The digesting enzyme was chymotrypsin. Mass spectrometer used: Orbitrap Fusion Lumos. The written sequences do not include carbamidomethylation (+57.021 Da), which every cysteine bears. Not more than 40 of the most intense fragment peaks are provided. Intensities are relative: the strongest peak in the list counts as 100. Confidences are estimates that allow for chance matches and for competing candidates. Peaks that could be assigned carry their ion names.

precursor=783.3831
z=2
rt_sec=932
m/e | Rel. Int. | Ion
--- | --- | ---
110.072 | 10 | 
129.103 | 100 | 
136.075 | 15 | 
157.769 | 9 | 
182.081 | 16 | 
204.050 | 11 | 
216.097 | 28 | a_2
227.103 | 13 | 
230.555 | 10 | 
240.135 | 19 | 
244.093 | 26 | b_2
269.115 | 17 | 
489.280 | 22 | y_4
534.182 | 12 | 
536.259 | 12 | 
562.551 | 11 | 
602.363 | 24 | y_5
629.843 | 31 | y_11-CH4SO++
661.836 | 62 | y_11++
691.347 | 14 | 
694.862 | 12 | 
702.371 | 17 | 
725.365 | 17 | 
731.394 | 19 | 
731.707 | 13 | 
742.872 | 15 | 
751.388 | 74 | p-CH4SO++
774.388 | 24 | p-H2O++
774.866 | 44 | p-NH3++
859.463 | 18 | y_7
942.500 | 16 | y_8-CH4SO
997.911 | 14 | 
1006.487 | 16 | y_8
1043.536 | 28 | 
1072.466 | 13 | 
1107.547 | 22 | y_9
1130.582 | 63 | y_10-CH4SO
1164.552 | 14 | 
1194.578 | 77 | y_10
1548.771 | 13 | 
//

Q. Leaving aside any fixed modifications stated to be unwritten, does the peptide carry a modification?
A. Yes. The peptide carries the following: oxidation on M6.

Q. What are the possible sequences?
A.
#1 NEKSTM[Oxidation]QELNSRL, probability 0.99

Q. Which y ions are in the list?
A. y4, y5, y7, y8, y9, y10 and y11.

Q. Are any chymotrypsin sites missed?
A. 1 found, after L9.

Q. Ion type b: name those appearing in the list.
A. b2.

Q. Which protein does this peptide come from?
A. Keratin, type I cytoskeletal 9 (KRT9, P35527), residues 152 to 164.